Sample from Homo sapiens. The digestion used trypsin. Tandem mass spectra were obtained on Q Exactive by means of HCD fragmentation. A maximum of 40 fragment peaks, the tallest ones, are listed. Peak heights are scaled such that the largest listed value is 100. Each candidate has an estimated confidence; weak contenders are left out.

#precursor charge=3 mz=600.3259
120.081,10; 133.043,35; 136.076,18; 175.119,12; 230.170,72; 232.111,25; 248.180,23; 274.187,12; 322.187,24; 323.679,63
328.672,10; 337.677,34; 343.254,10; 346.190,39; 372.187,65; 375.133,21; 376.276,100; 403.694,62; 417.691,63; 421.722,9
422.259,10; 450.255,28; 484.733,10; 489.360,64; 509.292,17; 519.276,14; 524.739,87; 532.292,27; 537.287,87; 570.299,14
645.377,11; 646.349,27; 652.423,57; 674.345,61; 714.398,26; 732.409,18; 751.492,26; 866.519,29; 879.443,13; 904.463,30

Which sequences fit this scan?
(tmt)-GYSHC(cam)VDVYIK(tmt) [firm]

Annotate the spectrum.
y1 376.276
b7++ 524.739
b3 537.287
cleaved tag 230.170
y2 489.360
b5++ 417.691
b4 674.345
y3 652.423
immonium C(cam) 133.043
b4++ 337.677
y5 866.519
b2 450.255
a4 646.349
y4 751.492
int C(cam)VD 375.133
immonium Y 136.076
a3 509.292
b3-H2O 519.276
b4-H2O++ 328.672
a2 422.259